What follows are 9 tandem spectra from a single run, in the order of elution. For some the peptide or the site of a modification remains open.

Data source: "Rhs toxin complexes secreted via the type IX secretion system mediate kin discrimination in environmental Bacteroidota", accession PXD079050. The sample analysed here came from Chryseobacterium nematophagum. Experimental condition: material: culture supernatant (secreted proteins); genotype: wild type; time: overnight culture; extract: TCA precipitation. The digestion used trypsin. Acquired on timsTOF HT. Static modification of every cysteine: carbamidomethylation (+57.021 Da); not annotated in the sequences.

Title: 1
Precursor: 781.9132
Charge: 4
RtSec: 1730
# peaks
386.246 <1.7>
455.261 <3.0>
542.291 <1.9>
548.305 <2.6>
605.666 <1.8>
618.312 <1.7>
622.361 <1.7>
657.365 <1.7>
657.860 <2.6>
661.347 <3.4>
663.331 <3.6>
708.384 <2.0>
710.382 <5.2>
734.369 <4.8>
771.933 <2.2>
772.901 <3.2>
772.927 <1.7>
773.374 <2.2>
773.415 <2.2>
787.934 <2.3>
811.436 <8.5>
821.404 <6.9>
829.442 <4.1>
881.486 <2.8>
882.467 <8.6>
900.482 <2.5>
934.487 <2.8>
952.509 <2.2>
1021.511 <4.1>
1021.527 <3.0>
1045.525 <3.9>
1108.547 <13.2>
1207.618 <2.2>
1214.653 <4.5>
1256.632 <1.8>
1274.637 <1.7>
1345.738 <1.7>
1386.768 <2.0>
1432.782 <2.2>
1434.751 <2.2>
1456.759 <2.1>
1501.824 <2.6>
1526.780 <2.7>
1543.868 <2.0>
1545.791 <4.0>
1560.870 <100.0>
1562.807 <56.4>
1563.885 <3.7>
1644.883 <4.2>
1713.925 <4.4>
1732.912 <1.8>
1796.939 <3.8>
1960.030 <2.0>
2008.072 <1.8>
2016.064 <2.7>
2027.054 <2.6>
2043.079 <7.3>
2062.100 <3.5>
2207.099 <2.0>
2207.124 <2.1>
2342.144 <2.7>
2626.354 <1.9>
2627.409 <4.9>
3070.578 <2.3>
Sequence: VAEPVKQEAPKPVEAASTQTYATGTPSPAAK (possible, 60%)
Measured neutral mass: 3123.624 Da
Peak assignments:
- y4, 386.246
- y5-H2O, 455.261
- y8-H2O, 710.382
- y9-H2O, 811.436
- y9, 829.442
- b8, 881.486
- y10-H2O, 882.467
- y10, 900.482
- b9-H2O, 934.487
- b9, 952.509
- y11-H2O, 1045.525
- y13-H2O, 1274.637
- b16, 1644.883
- b17-H2O, 1713.925
- b20, 2062.100
- b21-H2O, 2207.124
Looks chimeric with: AGLNVSSISADDTKGK (2+), giving y5 548.305, y6 663.331, y7 734.369, y8 821.404, y10 1021.527, y11 1108.547, y12 1207.618, y14 1434.751

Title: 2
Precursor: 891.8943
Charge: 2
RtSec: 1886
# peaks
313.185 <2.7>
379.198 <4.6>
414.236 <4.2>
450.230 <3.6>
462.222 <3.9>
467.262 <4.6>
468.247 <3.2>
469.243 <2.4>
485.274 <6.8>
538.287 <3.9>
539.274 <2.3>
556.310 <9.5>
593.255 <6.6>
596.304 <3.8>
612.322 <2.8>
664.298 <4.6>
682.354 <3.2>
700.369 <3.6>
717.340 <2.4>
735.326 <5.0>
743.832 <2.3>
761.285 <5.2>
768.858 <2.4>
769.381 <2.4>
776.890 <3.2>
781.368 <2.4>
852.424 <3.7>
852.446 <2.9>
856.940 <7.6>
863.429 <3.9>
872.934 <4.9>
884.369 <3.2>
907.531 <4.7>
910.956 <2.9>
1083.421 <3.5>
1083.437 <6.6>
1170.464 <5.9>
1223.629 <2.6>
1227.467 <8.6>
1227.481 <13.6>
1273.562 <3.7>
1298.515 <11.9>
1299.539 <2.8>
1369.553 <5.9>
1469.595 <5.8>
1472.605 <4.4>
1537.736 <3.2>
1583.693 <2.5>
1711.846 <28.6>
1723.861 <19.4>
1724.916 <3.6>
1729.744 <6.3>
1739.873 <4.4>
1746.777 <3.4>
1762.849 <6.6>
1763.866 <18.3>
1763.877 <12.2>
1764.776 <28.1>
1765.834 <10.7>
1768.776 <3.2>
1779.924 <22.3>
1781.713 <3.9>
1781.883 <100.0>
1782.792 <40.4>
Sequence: QAITAAGSGCMAAMDAEK (confident, 99%)
Monoisotopic mass: 1781.7746 Da | Share of listed intensity explained: 28% | Taxon: Chryseobacterium nematophagum | Measured neutral mass: 1781.774 Da | Order not shown by the fragments: Q1-A2, G9-M11, D15-K18
Peak assignments:
- b3, 313.185
- b4, 414.236
- y4, 462.222
- b5-H2O, 467.262
- b5-NH3, 468.247
- b5, 485.274
- b6-NH3, 539.274
- b6, 556.310
- y5, 593.255
- b7-NH3, 596.304
- y6, 664.298
- b8-H2O, 682.354
- b8, 700.369
- y7, 735.326
- y10, 1083.421
- y11, 1170.464
- y12, 1227.481
- y13, 1298.515
- y14, 1369.553
- y16, 1583.693
- precursor, 1782.792

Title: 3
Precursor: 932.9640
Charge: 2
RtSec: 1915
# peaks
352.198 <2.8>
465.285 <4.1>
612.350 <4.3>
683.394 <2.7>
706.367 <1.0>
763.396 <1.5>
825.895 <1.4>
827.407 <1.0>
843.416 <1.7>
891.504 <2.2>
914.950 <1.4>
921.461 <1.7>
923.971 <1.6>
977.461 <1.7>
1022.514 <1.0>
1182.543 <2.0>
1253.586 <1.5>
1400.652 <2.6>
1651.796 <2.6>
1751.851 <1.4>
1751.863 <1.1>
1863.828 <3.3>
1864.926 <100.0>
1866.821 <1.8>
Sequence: ITHLFACTGTGGTLSGSGK (confident, 99%)
Monoisotopic mass: 1863.9149 Da | Share of listed intensity explained: 90% | Measured neutral mass: 1863.913 Da | Order not shown by the fragments: G9-T10, G12-K19
Peak assignments:
- b3, 352.198
- b4, 465.285
- b5, 612.350
- b6, 683.394
- y8, 706.367
- y9, 763.396
- y17^2, 825.895
- b7, 843.416
- y11, 921.461
- precursor-H2O^2, 923.971
- y12, 1022.514
- y13, 1182.543
- y14, 1253.586
- y15, 1400.652
- y18, 1751.851
- precursor, 1864.926

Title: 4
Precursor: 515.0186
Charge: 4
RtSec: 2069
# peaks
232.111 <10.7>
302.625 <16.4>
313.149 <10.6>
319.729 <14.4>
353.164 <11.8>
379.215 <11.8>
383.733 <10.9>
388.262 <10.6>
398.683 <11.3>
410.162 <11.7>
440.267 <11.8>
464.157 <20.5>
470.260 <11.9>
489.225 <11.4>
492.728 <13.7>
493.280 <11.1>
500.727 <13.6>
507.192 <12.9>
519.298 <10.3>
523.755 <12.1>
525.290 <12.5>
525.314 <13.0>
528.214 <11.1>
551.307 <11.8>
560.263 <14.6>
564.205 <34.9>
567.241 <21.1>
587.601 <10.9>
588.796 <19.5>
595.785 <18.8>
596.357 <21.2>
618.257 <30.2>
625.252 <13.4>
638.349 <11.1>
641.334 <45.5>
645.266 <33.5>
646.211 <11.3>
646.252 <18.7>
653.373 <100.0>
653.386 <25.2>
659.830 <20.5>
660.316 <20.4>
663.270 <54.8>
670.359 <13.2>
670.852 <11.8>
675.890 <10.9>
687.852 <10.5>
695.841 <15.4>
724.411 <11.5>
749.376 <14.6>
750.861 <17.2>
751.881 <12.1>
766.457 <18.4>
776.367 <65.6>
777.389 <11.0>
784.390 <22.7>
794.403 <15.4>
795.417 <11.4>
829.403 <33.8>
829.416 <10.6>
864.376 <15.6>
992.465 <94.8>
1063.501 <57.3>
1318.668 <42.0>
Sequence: IINEPTAAALAYGMDKNHK (probable, 90%)
Monoisotopic mass: 2056.0412 Da | Share of listed intensity explained: 25% | Taxon: Chryseobacterium nematophagum | Measured neutral mass: 2056.045 Da | Order not shown by the fragments: I1-E4, P5-A7, G13-M14, D15-K19
Peak assignments:
- b4, 470.260
- y10^2, 588.796
- y5, 641.334
- y12^2, 659.830
- y15^2, 794.403
- y7, 829.403
- y8, 992.465
- y9, 1063.501
- y12, 1318.668

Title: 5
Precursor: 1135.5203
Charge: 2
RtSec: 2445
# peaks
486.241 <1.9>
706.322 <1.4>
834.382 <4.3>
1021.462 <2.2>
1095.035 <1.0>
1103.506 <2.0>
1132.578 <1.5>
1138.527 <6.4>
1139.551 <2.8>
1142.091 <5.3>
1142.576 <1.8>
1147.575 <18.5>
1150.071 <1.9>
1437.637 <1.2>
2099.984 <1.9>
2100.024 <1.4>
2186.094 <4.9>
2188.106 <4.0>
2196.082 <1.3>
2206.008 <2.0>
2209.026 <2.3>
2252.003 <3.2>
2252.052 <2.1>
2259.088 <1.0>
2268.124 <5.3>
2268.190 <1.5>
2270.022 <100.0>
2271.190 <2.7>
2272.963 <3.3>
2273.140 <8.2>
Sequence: MPSAVGYQPTLASEM[Oxidation]GAMQER (unlikely, 35%); MPSAVGYQPTLASEMGAM[Oxidation]QER (unlikely, 25%)
Measured neutral mass: 2269.026 Da
Peak assignments for the first candidate:
- b5, 486.241
- b7, 706.322
- b8, 834.382
- y19^2, 1021.462
- precursor, 2270.022

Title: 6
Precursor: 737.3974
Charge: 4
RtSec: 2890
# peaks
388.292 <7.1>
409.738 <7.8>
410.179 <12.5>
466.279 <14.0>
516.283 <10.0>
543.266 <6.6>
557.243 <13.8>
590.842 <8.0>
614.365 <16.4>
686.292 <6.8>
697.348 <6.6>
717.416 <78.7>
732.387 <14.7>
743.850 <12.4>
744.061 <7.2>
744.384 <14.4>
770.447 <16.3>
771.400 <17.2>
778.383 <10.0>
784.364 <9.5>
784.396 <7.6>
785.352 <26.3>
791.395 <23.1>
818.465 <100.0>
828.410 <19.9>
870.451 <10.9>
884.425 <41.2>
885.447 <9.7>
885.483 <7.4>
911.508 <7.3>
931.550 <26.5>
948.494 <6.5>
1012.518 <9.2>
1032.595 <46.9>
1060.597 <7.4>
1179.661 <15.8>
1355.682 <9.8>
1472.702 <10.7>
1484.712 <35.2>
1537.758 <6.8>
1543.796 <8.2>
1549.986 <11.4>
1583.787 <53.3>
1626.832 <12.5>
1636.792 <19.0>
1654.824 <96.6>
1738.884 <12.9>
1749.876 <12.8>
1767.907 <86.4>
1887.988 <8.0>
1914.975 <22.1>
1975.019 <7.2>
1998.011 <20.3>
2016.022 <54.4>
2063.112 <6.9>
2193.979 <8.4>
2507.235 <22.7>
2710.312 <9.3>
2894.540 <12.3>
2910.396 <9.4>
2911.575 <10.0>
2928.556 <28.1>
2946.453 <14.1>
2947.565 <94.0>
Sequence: SGQHFEVVKNQTEVALFTLTAEEIKK (confident, 99%)
Monoisotopic mass: 2945.5498 Da | Share of listed intensity explained: 62% | Taxon: Chryseobacterium nematophagum | Measured neutral mass: 2945.560 Da | Order not shown by the fragments: S1-H4, N10-T12, A21-E23, I24-K26
Peak assignments:
- y3, 388.292
- y7^2, 409.738
- b4, 410.179
- y8^2, 466.279
- b5, 557.243
- b6, 686.292
- y6, 717.416
- b20^3, 744.061
- b7, 785.352
- y7, 818.465
- b8, 884.425
- y8, 931.550
- b9, 1012.518
- y9, 1032.595
- y10, 1179.661
- b12, 1355.682
- b13, 1484.712
- b14, 1583.787
- a15, 1626.832
- b15-H2O, 1636.792
- b15, 1654.824
- b16-H2O, 1749.876
- b16, 1767.907
- b17, 1914.975
- b18-H2O, 1998.011
- b18, 2016.022

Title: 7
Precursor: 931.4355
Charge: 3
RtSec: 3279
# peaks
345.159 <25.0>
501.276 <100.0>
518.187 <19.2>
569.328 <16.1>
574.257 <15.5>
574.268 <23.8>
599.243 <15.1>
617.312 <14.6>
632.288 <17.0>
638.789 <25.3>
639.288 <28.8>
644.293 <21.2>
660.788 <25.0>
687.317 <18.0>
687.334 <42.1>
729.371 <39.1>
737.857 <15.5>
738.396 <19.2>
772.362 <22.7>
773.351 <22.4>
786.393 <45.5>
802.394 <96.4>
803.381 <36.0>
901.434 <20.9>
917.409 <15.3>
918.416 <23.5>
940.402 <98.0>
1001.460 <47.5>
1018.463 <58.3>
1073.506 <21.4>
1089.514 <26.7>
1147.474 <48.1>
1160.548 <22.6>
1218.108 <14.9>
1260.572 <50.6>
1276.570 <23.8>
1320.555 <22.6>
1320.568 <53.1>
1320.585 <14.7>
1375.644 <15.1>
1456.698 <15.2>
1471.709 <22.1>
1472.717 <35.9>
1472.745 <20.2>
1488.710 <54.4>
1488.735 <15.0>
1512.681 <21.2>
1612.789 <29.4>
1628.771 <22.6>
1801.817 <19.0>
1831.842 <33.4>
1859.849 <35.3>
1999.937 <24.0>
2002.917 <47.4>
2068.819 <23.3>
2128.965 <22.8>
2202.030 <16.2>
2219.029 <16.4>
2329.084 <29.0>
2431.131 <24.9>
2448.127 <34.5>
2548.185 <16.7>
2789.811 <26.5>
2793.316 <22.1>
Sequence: NMVTGAAQMDGAILVCAATDGPM[Oxidation]PQTR (probable, 90%)
Monoisotopic mass: 2791.2761 Da | Share of listed intensity explained: 44% | Taxon: Chryseobacterium nematophagum | Measured neutral mass: 2791.285 Da | Order not shown by the fragments: N1-V3, T4-A6, A7-Q8, M9-A12, L14-V15, G21-M23, P24-R27
Peak assignments:
- b3, 345.159
- y4, 501.276
- b6, 574.268
- y12^2, 660.788
- b8, 773.351
- y7, 802.394
- y8, 917.409
- y19-H2O^2, 1001.460
- y9, 1018.463
- y10, 1089.514
- b12, 1147.474
- y11, 1160.548
- b13, 1260.572
- y12, 1320.568
- b15, 1472.717
- y15-NH3, 1628.771
- y19-NH3, 2002.917
- y21-NH3, 2202.030
- y21, 2219.029
- y23-H2O, 2329.084
- y24-NH3, 2431.131
- y24, 2448.127

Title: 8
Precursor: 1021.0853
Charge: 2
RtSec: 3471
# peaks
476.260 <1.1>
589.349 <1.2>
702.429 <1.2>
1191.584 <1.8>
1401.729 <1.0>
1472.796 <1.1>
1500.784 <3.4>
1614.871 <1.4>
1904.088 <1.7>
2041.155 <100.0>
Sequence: HGPIALIDENMPIVIIAPK (probable, 90%)
Monoisotopic mass: 2040.1442 Da | Share of listed intensity explained: 99% | Taxon: Chryseobacterium nematophagum | Measured neutral mass: 2040.156 Da | Order not shown by the fragments: G2-A5, D8-M11, P12-I13, I15-K19
Peak assignments:
- b5, 476.260
- b6, 589.349
- b7, 702.429
- b11, 1191.584
- b13, 1401.729
- a14, 1472.796
- b14, 1500.784
- y18, 1904.088
- precursor, 2041.155

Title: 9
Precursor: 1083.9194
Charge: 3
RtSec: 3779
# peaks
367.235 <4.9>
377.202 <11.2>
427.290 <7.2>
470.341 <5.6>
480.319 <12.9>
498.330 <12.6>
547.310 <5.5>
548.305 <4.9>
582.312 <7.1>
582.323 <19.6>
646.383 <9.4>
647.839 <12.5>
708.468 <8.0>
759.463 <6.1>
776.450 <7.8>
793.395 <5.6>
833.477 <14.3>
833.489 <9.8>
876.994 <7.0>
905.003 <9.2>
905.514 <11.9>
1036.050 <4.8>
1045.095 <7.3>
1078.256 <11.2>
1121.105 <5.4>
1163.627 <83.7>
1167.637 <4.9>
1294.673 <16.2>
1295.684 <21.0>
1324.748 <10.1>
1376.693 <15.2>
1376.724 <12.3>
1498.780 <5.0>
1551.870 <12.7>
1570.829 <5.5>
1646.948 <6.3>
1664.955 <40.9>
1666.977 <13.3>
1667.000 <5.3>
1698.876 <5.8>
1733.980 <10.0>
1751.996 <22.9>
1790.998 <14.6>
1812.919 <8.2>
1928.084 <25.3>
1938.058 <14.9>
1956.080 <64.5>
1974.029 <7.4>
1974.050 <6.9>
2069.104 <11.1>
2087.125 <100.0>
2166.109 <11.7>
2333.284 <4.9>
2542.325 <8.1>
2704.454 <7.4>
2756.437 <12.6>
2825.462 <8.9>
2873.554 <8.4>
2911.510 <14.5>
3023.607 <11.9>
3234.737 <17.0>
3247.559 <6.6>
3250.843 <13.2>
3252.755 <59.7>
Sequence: LILSAPLGSNKTEINLSGFMPGSYIVAVETK (confident, 99%)
Monoisotopic mass: 3248.7367 Da | Share of listed intensity explained: 72% | Taxon: Chryseobacterium nematophagum | Measured neutral mass: 3248.736 Da | Order not shown by the fragments: L3-S4, P6-L7, G8-E13, P21-G22, S23-Y24, A27-V28, E29-K31
Peak assignments:
- y3, 377.202
- b4, 427.290
- b5-H2O, 480.319
- b5, 498.330
- y5, 547.310
- y11^2, 582.323
- y6, 646.383
- y12^2, 647.839
- b7, 708.468
- y7, 759.463
- b15^2, 776.450
- y15^2, 793.395
- b18^2, 905.003
- y8-NH3, 905.514
- precursor-NH3^3, 1078.256
- b22^2, 1121.105
- y11, 1163.627
- y12, 1294.673
- y12 13C, 1295.684
- b13, 1324.748
- y26^2, 1376.724
- y14, 1498.780
- b15, 1551.870
- b16-H2O, 1646.948
- b16, 1664.955
- y16, 1698.876
- b17-H2O, 1733.980
- b17, 1751.996
- b18-H2O, 1790.998
- y17, 1812.919
- a19, 1928.084
- b19-H2O, 1938.058
- b19, 1956.080
- b20-H2O, 2069.104
- b20, 2087.125
- y24, 2542.325
- b27-H2O, 2756.437
- b28, 2873.554
- y29, 3023.607